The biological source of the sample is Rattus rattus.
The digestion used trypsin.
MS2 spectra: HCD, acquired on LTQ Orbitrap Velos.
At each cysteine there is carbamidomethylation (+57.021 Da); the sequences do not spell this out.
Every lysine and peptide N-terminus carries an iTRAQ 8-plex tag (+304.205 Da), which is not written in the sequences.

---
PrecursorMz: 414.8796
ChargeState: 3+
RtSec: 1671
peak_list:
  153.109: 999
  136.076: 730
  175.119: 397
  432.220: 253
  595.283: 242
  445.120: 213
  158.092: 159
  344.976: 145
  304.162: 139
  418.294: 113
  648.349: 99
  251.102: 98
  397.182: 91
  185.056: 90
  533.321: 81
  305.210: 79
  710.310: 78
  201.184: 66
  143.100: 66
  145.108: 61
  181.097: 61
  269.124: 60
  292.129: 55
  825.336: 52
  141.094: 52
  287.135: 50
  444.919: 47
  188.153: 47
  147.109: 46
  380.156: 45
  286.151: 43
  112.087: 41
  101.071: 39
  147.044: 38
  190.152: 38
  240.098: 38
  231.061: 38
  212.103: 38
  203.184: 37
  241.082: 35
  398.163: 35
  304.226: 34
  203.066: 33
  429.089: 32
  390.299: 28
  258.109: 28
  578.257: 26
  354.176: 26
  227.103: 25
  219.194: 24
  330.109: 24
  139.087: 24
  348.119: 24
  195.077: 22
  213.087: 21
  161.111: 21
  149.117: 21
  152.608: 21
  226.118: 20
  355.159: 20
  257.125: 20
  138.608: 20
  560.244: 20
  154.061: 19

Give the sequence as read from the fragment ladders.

Neutral mass 1241.617 Da (precursor m/z 414.8796, 3+).

Stepping through the y ions from the C-terminus, beginning from water plus a proton (19.018):
y1 175.119: +156.101 = R
y2 304.162: +129.043 = E
y3 432.220: +128.058 = Q
y4 595.283: +163.063 = Y
y5 710.310: +115.027 = D
y6 825.336: +115.026 = D
Gap between the last y ion and the whole peptide (MH+): 417.29 = L/I with the terminal +304.21

b ions, from the N-terminus, starting at a proton (1.007):
b1 418.294: +417.287 = L/I with the terminal +304.21
b2 533.321: +115.027 = D
b3 648.349: +115.028 = D

This spectrum was matched to LDDYQER, which has a computed mass of 1241.619 Da. These steps cannot tell L from I.

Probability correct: 0.99
What each peak is:
immonium Q	101.071
immonium R-NH3	112.087
immonium Y	136.076
y1-NH3+	158.092
y1+	175.119
int DD-CO	203.066
int DD	231.061
int QE-H2O	240.098
int QE	258.109
y2-H2O+	286.151
y2-NH3+	287.135
int YQ	292.129
y2+	304.162
intact tag	305.210
a1+	390.299
b1+	418.294
y3+	432.220
b2+	533.321
y4-NH3+	578.257
y4+	595.283
b3+	648.349
y5+	710.310
y6+	825.336